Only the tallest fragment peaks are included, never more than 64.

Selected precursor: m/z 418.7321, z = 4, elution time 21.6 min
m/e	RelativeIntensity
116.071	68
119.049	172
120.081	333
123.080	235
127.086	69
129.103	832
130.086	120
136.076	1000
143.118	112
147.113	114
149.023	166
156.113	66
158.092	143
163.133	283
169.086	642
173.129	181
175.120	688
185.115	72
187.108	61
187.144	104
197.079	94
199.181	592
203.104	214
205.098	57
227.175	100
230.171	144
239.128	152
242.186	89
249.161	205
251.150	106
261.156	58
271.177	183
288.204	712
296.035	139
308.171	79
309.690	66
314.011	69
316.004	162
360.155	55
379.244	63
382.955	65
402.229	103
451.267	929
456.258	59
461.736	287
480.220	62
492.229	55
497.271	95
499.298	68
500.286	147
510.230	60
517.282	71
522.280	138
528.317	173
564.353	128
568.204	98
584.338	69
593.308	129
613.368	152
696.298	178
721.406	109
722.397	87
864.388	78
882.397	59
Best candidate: LLKDEHADVSLYLR (high)
Formula: C75H122N20O23
Mass error: +0.1 ppm
Explained intensity: 41%
Bond coverage: 6 of 13
Protein match: Biopolymer transport protein ExbD (exbD, A0A0K2GGM3)
Observed mass: 1670.899 Da
Order not shown by the fragments: K3-D8, V9-S10
What each peak is: {"136.076": "imm Y", "158.092": "y(1)-NH3", "175.120": "y(1)", "187.108": "internal-VS", "199.181": "a(2)", "227.175": "b(2)", "242.186": "internal-LK", "271.177": "y(2)-NH3", "288.204": "y(2)", "451.267": "y(3)", "461.736": "b(8)++", "510.230": "internal-KDEH", "564.353": "y(4)"}

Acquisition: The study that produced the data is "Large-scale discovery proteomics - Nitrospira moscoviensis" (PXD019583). The sample was obtained from Nitrospira moscoviensis. Soluble proteins: bead/sonication lysis, TCA precipitation, urea, DTT/IAM, trypsin, high pH RP fractionation (8 fractions). Membranes: French press, ultracentrifugation, DDM solubilisation, LysC/trypsin/chymotrypsin digests, Oasis HLB. Nano-LC DDA on Q Exactive Plus, duplicate injections. The digesting enzyme was trypsin.